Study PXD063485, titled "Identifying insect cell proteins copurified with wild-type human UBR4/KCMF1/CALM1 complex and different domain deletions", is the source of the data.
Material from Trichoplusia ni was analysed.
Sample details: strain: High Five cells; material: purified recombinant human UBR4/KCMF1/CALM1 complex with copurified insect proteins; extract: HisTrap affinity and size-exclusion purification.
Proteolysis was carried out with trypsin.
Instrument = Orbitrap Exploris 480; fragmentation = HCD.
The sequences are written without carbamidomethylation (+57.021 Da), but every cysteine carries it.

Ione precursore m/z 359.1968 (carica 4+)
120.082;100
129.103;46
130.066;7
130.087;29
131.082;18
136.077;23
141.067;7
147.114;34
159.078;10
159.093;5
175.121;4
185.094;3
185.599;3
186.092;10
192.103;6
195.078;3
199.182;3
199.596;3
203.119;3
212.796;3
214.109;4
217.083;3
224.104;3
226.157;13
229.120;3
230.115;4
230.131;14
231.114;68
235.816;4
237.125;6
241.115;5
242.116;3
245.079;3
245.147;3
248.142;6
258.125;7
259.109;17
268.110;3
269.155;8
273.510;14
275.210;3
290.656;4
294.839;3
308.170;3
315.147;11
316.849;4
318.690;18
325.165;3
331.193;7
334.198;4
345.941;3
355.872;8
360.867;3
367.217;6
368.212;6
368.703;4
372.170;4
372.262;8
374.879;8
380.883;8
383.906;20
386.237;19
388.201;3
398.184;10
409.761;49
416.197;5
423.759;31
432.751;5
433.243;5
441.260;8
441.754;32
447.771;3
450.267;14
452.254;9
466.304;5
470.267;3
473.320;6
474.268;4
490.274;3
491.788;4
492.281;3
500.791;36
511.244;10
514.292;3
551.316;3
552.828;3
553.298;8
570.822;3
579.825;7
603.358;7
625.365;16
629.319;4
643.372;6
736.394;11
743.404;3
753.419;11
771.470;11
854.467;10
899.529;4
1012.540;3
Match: QFGTTQGRWPKK
Confidence in the match: high, 99%
Chemical formula: C65H100N20O17
Calculated mass: 1432.7575 Da
Bond coverage: 8 of 11
Source protein: Large ribosomal subunit protein uL22 (LOC113503318, A0A7E5WJV7)
Order not shown by the fragments: Q1-F2, G7-W9
Assignments: immonium F = 120.082; y_1-H2O = 129.103; y_8 2+ = 500.791; y_1 = 147.114; y_7-NH3 2+ = 441.754; y_1-NH3 = 130.087; y_6 2+ = 386.237; b_2-NH3 = 259.109; y_7 2+ = 450.267; b_3-H2O = 315.147; y_6 = 771.470; y_3 = 372.262; y_10 2+ = 579.825; b_2-H2O = 258.125; a_2 = 248.142; b_4-H2O = 416.197; immonium W = 159.093; y_8-H2O 2+ = 491.788; y_8 3+ = 334.198; y_7 = 899.529; y_10-H2O 2+ = 570.822; y_2 = 275.210; y_8-NH3 2+ = 492.281; y_9 2+ = 551.316